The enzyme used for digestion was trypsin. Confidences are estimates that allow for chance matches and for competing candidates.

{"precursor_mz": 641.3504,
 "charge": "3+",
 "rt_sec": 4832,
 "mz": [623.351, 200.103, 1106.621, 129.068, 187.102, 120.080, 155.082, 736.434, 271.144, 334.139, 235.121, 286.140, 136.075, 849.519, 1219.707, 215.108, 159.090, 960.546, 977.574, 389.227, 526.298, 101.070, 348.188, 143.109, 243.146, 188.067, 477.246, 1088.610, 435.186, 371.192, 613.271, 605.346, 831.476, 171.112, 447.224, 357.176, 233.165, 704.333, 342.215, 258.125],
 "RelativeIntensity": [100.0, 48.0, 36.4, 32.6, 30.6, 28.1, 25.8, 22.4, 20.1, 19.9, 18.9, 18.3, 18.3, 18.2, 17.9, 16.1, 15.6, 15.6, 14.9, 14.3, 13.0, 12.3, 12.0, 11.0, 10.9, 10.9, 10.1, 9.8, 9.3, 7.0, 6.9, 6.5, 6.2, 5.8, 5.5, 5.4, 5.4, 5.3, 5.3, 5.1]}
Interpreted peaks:
ion	m/z
y4	526.298
y5	623.351
y6	736.434
y7	849.519
y8	977.574
y9	1106.621
y10	1219.707
b2	129.068
b3	200.103
y5-H2O	605.346
y8-NH3	960.546
y9-H2O	1088.610
a2	101.070
int. AV	171.112
int. PH	235.121
int. AVD	286.140
int. DAF	334.139
int. AAVD	357.176
int. IEQ	371.192
int. DAFI	447.224
int. PHLE	477.246
imm. F	120.080
Peptide: AGAAVDAFIEQLLPHLEK - 99%
Calculated monoisotopic mass: 1921.0309 Da
Intensity explained: 67%
Backbone bonds with an ion: 9 of 17
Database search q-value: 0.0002
Order taken from the database: A1-G2, A4-F8, H15-K18